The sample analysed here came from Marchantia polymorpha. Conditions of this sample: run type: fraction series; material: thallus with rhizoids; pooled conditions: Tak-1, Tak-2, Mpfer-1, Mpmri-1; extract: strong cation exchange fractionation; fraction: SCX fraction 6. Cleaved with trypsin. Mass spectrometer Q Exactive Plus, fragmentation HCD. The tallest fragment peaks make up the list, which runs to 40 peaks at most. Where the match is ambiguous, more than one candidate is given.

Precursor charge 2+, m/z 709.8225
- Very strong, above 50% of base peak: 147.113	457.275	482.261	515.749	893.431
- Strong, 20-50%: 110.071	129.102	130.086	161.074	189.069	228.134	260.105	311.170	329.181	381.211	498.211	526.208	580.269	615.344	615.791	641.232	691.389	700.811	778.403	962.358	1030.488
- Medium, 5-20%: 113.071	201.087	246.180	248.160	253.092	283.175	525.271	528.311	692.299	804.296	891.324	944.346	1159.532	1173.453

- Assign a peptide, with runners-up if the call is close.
  1) GMAEHDYSAPGGVK [almost certain]

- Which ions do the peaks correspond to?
  110.071 immonium H; 129.102 y1-H2O; 130.086 y1-NH3; 147.113 y1; 161.074 a2; 189.069 b2; 201.087 internal-AE; 246.180 y2; 253.092 internal-HD; 260.105 b3; 311.170 internal-PGGV; 457.275 y5; 498.211 a5; 515.749 y10^2+; 526.208 b5; 528.311 y6; 580.269 y11^2+; 615.344 y7; 615.791 y12^2+; 641.232 b6; 700.811 parent-H2O^2+; 778.403 y8; 804.296 b7; 891.324 b8; 893.431 y9; 944.346 b9-H2O; 962.358 b9; 1030.488 y10; 1159.532 y11; 1173.453 b12

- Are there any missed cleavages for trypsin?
  No, none.

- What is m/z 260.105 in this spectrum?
  The ion observed at m/z 260.105 is b3. It represents the first 3 residues (GMA), charge 1+.

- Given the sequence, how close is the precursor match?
  The m/z should be 709.8221 in theory, so the error is +0.6 ppm.